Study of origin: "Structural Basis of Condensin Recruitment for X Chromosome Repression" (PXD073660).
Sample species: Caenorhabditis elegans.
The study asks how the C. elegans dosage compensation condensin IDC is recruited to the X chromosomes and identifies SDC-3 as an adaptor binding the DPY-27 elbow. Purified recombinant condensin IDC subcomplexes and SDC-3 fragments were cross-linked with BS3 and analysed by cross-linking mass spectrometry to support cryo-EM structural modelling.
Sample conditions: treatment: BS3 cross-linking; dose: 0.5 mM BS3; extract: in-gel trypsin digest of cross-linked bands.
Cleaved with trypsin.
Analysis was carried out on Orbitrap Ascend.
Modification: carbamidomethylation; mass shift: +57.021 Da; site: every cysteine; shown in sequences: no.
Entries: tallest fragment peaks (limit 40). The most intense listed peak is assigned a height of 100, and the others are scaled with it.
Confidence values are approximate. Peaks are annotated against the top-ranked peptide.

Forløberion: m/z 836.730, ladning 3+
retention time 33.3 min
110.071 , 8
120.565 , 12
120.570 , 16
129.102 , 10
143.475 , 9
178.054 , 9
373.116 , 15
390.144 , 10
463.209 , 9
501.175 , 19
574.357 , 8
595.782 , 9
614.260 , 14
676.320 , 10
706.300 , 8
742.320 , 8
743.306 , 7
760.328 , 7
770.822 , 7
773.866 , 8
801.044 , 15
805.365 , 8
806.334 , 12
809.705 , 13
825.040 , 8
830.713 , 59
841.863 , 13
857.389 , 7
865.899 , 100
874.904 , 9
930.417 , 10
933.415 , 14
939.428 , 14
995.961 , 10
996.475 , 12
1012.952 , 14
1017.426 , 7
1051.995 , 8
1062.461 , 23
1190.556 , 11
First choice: no confident match
Measured neutral mass: 2507.168 Da